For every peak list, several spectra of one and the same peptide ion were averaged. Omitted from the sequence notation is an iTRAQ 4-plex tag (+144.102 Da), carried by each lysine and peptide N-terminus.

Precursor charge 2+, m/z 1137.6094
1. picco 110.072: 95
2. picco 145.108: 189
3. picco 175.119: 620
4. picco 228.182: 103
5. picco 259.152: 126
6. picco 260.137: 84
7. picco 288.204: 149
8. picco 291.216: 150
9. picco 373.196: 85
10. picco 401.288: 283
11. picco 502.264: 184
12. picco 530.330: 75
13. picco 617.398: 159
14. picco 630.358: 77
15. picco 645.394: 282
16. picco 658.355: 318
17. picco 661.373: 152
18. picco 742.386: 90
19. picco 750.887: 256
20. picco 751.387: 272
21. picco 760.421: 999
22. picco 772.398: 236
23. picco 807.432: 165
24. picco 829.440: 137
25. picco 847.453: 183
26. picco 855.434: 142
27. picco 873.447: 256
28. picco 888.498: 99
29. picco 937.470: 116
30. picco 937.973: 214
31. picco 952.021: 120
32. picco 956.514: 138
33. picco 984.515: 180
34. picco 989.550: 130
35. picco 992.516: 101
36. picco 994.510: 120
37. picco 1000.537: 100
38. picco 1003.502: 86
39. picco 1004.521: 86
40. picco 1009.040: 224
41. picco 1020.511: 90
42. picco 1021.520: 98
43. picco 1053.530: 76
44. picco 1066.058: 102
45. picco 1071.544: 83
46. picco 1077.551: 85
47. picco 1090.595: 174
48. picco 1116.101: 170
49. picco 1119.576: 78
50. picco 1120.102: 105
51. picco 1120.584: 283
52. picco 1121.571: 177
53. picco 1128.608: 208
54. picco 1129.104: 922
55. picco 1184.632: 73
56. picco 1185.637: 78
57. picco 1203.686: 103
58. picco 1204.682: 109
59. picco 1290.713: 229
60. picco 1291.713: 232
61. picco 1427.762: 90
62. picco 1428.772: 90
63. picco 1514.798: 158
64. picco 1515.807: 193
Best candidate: NNKDSHSLTTNIMEILR
Estimated confidence: firm
Intensity explained: 68%
Identified fragments: 110.072 imm H; 145.108 whole tag; 175.119 y1; 259.152 b1; 288.204 y2; 373.196 b2; 401.288 y3; 530.330 y4; 617.398 a3; 645.394 b3; 661.373 y5; 750.887 b11++; 751.387 b11++ 13C; 760.421 b4; 807.432 b12++; 829.440 b5-H2O; 847.453 b5; 888.498 y7; 937.470 b14++; 937.973 b14++ 13C; 956.514 a6; 984.515 b6; 989.550 y8; 1053.530 b7-H2O; 1071.544 b7; 1090.595 y9; 1128.608 parent-H2O++; 1129.104 parent-NH3++; 1184.632 b8; 1185.637 b8 13C; 1203.686 y10; 1204.682 y10 13C; 1290.713 y11; 1291.713 y11 13C; 1427.762 y12; 1428.772 y12 13C; 1514.798 y13; 1515.807 y13 13C

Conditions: Organism: Plasmodium falciparum. Peptide fragmentation: HCD.